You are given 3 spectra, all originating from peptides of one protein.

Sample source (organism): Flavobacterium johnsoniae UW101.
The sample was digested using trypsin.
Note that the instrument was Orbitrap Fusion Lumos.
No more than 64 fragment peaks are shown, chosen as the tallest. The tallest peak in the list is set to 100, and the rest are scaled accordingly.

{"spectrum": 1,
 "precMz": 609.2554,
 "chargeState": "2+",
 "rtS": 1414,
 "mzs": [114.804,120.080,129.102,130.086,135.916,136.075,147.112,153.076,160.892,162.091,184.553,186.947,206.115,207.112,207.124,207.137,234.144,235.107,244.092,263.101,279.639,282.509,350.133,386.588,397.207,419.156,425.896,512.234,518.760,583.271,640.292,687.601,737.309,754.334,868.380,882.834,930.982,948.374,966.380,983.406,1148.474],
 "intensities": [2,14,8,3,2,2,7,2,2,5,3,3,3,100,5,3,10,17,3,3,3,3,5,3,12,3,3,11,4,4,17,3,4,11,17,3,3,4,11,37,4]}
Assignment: SFDNNGADYSK
Match confidence: 0.99
Ion assignments:
mz,ion
120.080,imm(F)
129.102,y1-H2O
130.086,y1-NH3
136.075,imm(Y)
147.112,y1
207.112,a2
234.144,y2
235.107,b2
244.092,int GAD
263.101,int FD
350.133,b3
397.207,y3
512.234,y4
583.271,y5
640.292,y6
737.309,y7-NH3
754.334,y7
868.380,y8
966.380,y9-NH3
983.406,y9

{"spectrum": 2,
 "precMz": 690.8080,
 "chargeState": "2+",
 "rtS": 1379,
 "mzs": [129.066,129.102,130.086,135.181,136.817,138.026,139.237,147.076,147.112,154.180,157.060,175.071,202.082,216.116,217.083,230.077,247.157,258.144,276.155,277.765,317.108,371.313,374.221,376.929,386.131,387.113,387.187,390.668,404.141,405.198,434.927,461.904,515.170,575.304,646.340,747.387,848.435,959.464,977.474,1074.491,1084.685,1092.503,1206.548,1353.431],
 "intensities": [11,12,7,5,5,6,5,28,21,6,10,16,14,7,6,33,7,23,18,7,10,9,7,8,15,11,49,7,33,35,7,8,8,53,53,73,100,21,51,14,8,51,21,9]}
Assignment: SSNDETTAGIEEK
Match confidence: 0.99
Ion assignments:
mz,ion
129.066,int AG
129.102,y1-H2O
130.086,y1-NH3
147.076,a2
147.112,y1
157.060,b2-H2O
175.071,b2
202.082,int SN
230.077,int ND
258.144,y2-H2O
276.155,y2
317.108,int SND
386.131,b4-H2O
387.113,b4-NH3
387.187,y3-H2O
404.141,b4
405.198,y3
515.170,b5-H2O
575.304,y5
646.340,y6
747.387,y7
848.435,y8
959.464,y9-H2O
977.474,y9
1074.491,y10-H2O
1092.503,y10
1206.548,y11

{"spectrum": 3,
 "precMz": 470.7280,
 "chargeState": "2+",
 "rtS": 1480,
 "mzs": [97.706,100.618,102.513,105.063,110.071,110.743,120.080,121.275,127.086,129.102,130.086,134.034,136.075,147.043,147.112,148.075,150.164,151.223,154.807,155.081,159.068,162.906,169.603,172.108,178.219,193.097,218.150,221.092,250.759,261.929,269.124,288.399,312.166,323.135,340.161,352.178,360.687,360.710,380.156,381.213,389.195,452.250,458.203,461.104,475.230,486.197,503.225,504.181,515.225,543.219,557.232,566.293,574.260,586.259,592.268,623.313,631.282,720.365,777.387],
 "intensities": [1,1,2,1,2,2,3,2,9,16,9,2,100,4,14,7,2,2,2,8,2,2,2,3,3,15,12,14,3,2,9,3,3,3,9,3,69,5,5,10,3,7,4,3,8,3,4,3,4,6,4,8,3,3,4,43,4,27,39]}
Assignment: YGPGNAYAK
Match confidence: 0.99
Ion assignments:
mz,ion
127.086,int GP-CO
129.102,y1-H2O
130.086,y1-NH3
136.075,imm(Y)
147.112,y1
155.081,int GP
193.097,a2
218.150,y2
221.092,b2
269.124,int PGN
340.161,int PGNA
352.178,y7-NH3(2+)
360.687,y7(2+)
381.213,y3
389.195,y8(2+)
452.250,y4
503.225,int PGNAY
543.219,b6-NH3
566.293,y5
574.260,int PGNAYA
623.313,y6
720.365,y7
777.387,y8

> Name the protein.
Outer membrane protein beta-barrel domain-containing protein (Fjoh_1517, A5FJR6).

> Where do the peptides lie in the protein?
SSNDETTAGIEEK (72-84), YGPGNAYAK (122-130), SFDNNGADYSK (167-177).

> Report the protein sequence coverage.
Together they cover 33 out of 194 residues (17%).